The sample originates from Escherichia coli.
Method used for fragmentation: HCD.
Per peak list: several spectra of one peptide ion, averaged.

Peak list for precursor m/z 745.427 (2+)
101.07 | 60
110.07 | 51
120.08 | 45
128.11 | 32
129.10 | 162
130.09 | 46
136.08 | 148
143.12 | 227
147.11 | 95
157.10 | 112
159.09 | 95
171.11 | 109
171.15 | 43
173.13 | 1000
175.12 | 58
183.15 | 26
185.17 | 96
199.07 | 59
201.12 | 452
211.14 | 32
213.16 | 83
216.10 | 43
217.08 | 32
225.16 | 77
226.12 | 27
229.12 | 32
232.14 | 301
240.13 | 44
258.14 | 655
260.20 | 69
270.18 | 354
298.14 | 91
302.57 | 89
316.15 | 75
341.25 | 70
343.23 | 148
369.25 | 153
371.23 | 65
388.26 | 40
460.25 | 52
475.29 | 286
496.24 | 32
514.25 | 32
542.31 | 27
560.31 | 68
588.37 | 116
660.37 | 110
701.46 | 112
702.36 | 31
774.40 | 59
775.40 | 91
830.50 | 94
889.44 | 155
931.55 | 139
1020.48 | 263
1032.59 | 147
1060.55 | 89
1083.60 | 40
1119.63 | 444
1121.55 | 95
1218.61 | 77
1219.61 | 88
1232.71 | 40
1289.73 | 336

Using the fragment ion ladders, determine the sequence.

Precursor m/z = 745.427, charge = 2+, neutral mass = 1488.839 Da.

y ions in order from the C-terminus, measured from water plus a proton (19.018):
y1 147.11: +128.09 = K
y2 260.20: +113.09 = L/I
y3 388.26: +128.06 = Q
y4 475.29: +87.03 = S
y5 588.37: +113.08 = L/I
y6 701.46: +113.09 = L/I
y7 830.50: +129.04 = E
y8 931.55: +101.05 = T
y9 1032.59: +101.04 = T
y10 1119.63: +87.04 = S
y11 1232.71: +113.08 = L/I
y12 1289.73: +57.02 = G
Spacing between the final y ion and MH+: 200.12 = tentatively L/I + S, or T + V, order unknown

Starting from a proton (1.007), the b series reads from the N-terminus:
b2 201.12: +200.11 = tentatively L/I + S, or T + V, order unknown
b3 258.14: +57.02 = G
b4 371.23: +113.09 = L/I

Combined: [200.11]GLSTTELLSQLK. These steps give only the mass of each gap. Read L as L or I.

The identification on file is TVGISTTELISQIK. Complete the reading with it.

TV accounts for the 200.11 gap (calc. 200.116).
The whole peptide comes to 1488.840 Da, against 1488.839 measured.

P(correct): 0.99
Assignments:
- 147.11: y1
- 260.20: y2
- 388.26: y3
- 475.29: y4
- 588.37: y5
- 701.46: y6
- 830.50: y7
- 931.55: y8
- 1032.59: y9
- 1119.63: y10
- 1232.71: y11
- 1289.73: y12
- 201.12: b2
- 258.14: b3
- 371.23: b4
- 129.10: y1-H2O
- 130.09: y1-NH3
- 240.13: b3-H2O
- 173.13: a2
- 343.23: a4
- 143.12: GI-CO internal
- 157.10: VG internal
- 171.11: GI internal
- 216.10: SQ internal
- 270.18: VGI internal
- 101.07: immonium Q